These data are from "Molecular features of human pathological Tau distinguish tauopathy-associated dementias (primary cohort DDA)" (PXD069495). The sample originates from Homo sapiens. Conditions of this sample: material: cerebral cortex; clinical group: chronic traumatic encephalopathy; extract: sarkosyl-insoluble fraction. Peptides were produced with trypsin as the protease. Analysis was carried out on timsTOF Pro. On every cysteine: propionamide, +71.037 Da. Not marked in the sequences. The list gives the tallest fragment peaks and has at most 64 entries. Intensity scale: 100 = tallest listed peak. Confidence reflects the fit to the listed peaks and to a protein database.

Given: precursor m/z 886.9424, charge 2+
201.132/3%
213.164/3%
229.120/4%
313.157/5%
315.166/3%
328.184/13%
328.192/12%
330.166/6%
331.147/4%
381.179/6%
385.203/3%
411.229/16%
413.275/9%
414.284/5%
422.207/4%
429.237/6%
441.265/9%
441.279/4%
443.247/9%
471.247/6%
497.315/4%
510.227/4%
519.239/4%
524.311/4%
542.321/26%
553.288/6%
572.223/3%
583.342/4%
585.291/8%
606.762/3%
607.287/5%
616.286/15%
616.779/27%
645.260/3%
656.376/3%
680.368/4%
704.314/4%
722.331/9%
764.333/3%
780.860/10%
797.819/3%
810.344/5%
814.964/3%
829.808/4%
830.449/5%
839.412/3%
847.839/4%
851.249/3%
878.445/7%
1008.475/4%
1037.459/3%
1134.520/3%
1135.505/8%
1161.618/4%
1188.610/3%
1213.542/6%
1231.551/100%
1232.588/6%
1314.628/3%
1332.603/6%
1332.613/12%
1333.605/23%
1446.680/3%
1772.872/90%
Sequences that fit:
1. VIDLTPPWEHYCTK: almost certain, 99%
Formula: C82H121N19O23S
Bond coverage: 9 of 13
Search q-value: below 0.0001
Taxon: Homo sapiens
Precursor neutral mass: 1771.870 Da
Order not fixed by the main ion series: V1-I2, W8-E9, C12-K14
Peak annotations:
- b3, 328.184
- internal DLT, 330.166
- a4, 413.275
- y3, 422.207
- b4, 441.265
- y7-H2O^2, 510.227
- y7^2, 519.239
- b5-H2O, 524.311
- b5, 542.321
- y9-H2O^2, 607.287
- y9^2, 616.286
- y5-H2O, 704.314
- y5, 722.331
- y12^2, 780.860
- y7, 1037.459
- y8, 1134.520
- b10, 1188.610
- y9-H2O, 1213.542
- y9, 1231.551
- y10, 1332.603
- p, 1772.872